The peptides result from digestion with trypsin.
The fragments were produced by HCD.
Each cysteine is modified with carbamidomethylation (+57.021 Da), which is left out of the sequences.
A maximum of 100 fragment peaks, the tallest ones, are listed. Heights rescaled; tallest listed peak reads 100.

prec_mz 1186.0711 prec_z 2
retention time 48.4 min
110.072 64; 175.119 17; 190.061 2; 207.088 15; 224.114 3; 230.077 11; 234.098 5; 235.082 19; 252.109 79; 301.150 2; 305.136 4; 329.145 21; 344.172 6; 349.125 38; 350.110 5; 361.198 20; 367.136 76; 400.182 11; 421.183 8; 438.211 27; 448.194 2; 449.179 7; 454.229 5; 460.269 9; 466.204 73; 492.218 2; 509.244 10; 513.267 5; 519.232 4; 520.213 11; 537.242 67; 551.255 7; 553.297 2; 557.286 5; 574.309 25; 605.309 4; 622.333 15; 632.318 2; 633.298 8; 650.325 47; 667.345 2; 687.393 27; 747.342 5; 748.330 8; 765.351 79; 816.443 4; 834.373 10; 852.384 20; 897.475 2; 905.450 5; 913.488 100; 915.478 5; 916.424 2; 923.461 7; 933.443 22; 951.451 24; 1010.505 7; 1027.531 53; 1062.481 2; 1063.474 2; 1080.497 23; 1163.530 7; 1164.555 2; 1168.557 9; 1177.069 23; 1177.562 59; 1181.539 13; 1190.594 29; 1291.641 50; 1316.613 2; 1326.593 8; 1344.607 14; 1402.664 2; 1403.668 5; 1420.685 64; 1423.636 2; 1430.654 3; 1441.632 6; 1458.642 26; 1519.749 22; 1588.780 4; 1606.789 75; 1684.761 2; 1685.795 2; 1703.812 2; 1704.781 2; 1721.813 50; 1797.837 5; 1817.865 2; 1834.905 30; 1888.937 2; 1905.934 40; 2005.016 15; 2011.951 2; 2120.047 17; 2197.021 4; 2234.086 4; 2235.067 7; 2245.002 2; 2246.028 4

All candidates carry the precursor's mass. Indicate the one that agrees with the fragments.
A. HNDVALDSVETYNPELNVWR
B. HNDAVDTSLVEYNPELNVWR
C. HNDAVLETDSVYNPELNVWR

A; HNDVALDSVETYNPELNVWR. Series b and y, matched ions: 32 for A, 22 for B and 24 for C.

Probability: 99%
Explained peaks: 110.072 [imm H], 175.119 [y1], 224.114 [a2], 230.077 [int ND], 234.098 [b2-H2O], 235.082 [b2-NH3], 252.109 [b2], 329.145 [int NDV], 344.172 [y2-NH3], 349.125 [b3-H2O], 350.110 [b3-NH3], 361.198 [y2], 367.136 [b3], 400.182 [int NDVA], 438.211 [a4], 448.194 [b4-H2O], 449.179 [b4-NH3], 454.229 [int NPEL], 460.269 [y3], 466.204 [b4], 509.244 [a5], 519.232 [b5-H2O], 520.213 [b5-NH3], 537.242 [b5], 553.297 [int PELNV], 557.286 [y4-NH3], 574.309 [y4], 622.333 [a6], 632.318 [b6-H2O], 633.298 [b6-NH3], 650.325 [b6], 687.393 [y5], 747.342 [b7-H2O], 748.330 [b7-NH3], 765.351 [b7], 816.443 [y6], 834.373 [b8-H2O], 852.384 [b8], 913.488 [y7], 923.461 [a9], 933.443 [b9-H2O], 951.451 [b9], 1010.505 [y8-NH3], 1027.531 [y8], 1062.481 [b10-H2O], 1063.474 [b10-NH3], 1080.497 [b10], 1163.530 [b11-H2O], 1177.069 [precursor-H2O^2+], 1177.562 [precursor-NH3^2+], 1181.539 [b11], 1190.594 [y9], 1291.641 [y10], 1316.613 [a12], 1326.593 [b12-H2O], 1344.607 [b12], 1402.664 [y11-H2O], 1403.668 [y11-NH3], 1420.685 [y11], 1430.654 [a13], 1441.632 [b13-NH3], 1458.642 [b13], 1519.749 [y12], 1588.780 [y13-H2O], 1606.789 [y13], 1703.812 [y14-H2O], 1704.781 [y14-NH3], 1721.813 [y14], 1797.837 [b16], 1817.865 [y15-NH3], 1834.905 [y15], 1905.934 [y16], 2005.016 [y17], 2197.021 [b19], 2234.086 [y19]